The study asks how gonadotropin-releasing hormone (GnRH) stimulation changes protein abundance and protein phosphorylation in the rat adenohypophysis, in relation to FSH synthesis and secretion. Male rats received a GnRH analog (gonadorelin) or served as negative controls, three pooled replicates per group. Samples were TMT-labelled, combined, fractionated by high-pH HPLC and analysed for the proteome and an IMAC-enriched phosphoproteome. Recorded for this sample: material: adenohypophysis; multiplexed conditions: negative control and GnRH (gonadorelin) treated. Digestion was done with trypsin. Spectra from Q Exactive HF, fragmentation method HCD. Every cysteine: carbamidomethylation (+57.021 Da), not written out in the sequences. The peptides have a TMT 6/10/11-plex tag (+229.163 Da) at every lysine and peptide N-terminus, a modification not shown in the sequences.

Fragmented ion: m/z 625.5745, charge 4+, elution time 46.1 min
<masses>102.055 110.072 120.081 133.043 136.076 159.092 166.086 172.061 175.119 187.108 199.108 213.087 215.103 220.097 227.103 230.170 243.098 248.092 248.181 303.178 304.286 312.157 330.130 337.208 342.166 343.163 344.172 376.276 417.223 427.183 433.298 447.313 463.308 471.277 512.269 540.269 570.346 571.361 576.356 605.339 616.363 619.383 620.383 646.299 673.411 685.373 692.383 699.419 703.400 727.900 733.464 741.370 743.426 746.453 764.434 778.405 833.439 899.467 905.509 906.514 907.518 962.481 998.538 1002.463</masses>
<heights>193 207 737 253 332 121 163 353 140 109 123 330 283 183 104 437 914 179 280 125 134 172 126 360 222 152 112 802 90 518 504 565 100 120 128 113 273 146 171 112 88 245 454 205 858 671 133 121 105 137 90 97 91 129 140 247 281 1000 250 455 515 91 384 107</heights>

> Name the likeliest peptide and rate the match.
GPSVDVDVPDVDLECPEAK - 99%

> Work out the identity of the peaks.
y(1)	376.276
y(2)	447.313
y(3)	576.356
y(4)	673.411
y(4)++	337.208
y(5)	833.439
y(5)++	417.223
y(6)	962.481
b(3)	471.277
b(4)	570.346
b(5)	685.373
b(7)	899.467
b(8)	998.538
internal DVP	312.157
internal DVD	330.130
internal DVPD	427.183
internal PDVDL	540.269
Imm-E	102.055
Imm-C(cam)	133.043
intact tag	230.170

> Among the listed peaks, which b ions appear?
b3, b4, b5, b7 and b8.

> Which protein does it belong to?
AHNAK nucleoprotein (Ahnak, A0ABK0LFP9), residues 2028 to 2046.

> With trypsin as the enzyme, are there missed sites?
None present.

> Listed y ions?
y1, y2, y3, y4, y5 and y6.